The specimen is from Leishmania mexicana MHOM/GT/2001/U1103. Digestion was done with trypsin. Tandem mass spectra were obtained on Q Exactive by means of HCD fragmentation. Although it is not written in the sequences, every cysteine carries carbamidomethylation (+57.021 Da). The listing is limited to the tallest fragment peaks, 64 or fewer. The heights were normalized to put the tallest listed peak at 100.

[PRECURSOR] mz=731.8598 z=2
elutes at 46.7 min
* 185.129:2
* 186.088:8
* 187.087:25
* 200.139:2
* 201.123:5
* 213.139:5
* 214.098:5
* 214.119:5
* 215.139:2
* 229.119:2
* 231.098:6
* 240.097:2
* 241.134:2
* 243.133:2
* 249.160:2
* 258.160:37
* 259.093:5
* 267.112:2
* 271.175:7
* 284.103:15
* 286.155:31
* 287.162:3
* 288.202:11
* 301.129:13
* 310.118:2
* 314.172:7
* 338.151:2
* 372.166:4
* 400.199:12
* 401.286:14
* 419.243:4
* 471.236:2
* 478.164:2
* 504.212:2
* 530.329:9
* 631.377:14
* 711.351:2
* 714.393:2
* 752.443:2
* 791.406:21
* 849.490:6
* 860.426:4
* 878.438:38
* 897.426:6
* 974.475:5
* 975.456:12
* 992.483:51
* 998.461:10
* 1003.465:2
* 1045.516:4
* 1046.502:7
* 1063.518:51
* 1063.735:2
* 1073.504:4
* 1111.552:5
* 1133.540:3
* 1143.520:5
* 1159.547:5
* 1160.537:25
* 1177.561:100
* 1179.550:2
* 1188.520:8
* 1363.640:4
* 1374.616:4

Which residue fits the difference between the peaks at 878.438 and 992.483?
The gap comes to 114.045. The residue that fits is asparagine (N), residue mass 114.043.

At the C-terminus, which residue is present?
The residue is arginine (R).

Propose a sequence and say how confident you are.
1. VWNANSCTELLR (firm, 99%)

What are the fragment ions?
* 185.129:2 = unknown
* 186.088:8 = internal NA
* 187.087:25 = unknown
* 200.139:2 = unknown
* 201.123:5 = unknown
* 213.139:5 = unknown
* 214.098:5 = unknown
* 214.119:5 = unknown
* 215.139:2 = internal EL-CO
* 229.119:2 = unknown
* 231.098:6 = internal TE
* 240.097:2 = unknown
* 241.134:2 = unknown
* 243.133:2 = internal EL
* 249.160:2 = unknown
* 258.160:37 = a2
* 259.093:5 = unknown
* 267.112:2 = unknown
* 271.175:7 = y2-NH3
* 284.103:15 = unknown
* 286.155:31 = b2
* 287.162:3 = unknown
* 288.202:11 = y2
* 301.129:13 = internal WN
* 310.118:2 = unknown
* 314.172:7 = unknown
* 338.151:2 = unknown
* 372.166:4 = internal WNA
* 400.199:12 = b3
* 401.286:14 = y3
* 419.243:4 = unknown
* 471.236:2 = b4
* 478.164:2 = unknown
* 504.212:2 = internal CTEL
* 530.329:9 = y4
* 631.377:14 = y5
* 711.351:2 = unknown
* 714.393:2 = unknown
* 752.443:2 = unknown
* 791.406:21 = y6
* 849.490:6 = unknown
* 860.426:4 = y7-H2O
* 878.438:38 = y7
* 897.426:6 = unknown
* 974.475:5 = y8-H2O
* 975.456:12 = y8-NH3
* 992.483:51 = y8
* 998.461:10 = unknown
* 1003.465:2 = unknown
* 1045.516:4 = y9-H2O
* 1046.502:7 = unknown
* 1063.518:51 = y9
* 1063.735:2 = unknown
* 1073.504:4 = unknown
* 1111.552:5 = unknown
* 1133.540:3 = unknown
* 1143.520:5 = unknown
* 1159.547:5 = y10-H2O
* 1160.537:25 = y10-NH3
* 1177.561:100 = y10
* 1179.550:2 = unknown
* 1188.520:8 = unknown
* 1363.640:4 = y11
* 1374.616:4 = unknown

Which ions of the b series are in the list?
b2, b3 and b4.